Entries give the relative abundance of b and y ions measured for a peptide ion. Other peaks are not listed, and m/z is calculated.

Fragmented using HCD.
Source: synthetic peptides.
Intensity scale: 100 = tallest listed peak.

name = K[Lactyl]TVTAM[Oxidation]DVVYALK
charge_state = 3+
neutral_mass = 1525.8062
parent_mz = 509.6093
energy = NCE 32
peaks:
147.113=43 <y1>
166.121=1 <y3++>
201.123=100 <b3++>
260.197=21 <y2>
287.166=7 <b5++>
297.186=2 <y5++>
302.171=16 <b2>
331.234=21 <y3>
346.721=3 <y6++>
360.683=21 <b6++>
401.239=12 <b3>
404.234=7 <y7++>
418.197=21 <b7++>
494.297=48 <y4>
502.287=13 <b4>
513.270=2 <y9++>
573.324=46 <b5>
593.366=89 <y5>
634.316=1 <b11++>
663.852=2 <y12++>
692.434=24 <y6>
720.360=25 <b6>
807.461=37 <y7>
835.387=28 <b7>
934.455=3 <b8>
954.496=1 <y8>

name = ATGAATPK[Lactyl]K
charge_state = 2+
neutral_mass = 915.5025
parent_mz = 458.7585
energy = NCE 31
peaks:
147.113=20 <y1>
173.092=63 <b2>
230.114=25 <b3>
301.151=18 <b4>
308.687=1 <y5++>
347.229=8 <y2>
372.188=5 <b5>
372.716=1 <y7++>
423.240=4 <y8++>
444.282=100 <y3>
473.235=5 <b6>
545.329=41 <y4>
570.288=1 <b7>
616.366=47 <y5>
687.404=19 <y6>
744.425=99 <y7>
770.404=1 <b8>
845.473=5 <y8>

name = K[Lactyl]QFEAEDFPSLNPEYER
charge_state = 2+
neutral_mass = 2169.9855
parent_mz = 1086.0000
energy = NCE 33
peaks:
175.119=37 <y1>
329.182=71 <b2>
467.225=16 <y3>
605.293=15 <b4>
693.320=45 <y5>
807.363=33 <y6>
1104.532=100 <y9>
1251.600=54 <y10>
1366.627=34 <y11>
1495.670=14 <y12>
1566.707=29 <y13>
1842.818=18 <y15>

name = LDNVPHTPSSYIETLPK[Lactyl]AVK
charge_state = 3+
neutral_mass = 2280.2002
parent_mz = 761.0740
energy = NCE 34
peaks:
147.113=42 <y1>
229.118=21 <b2>
246.181=6 <y2>
317.218=13 <y3>
343.161=14 <b3>
517.334=10 <y4>
614.387=100 <y5>
727.471=19 <y6>
777.389=20 <b7>
828.519=45 <y7>
957.562=48 <y8>
1048.506=16 <b10>
1070.646=10 <y9>
1211.569=29 <b11>
1324.653=11 <b12>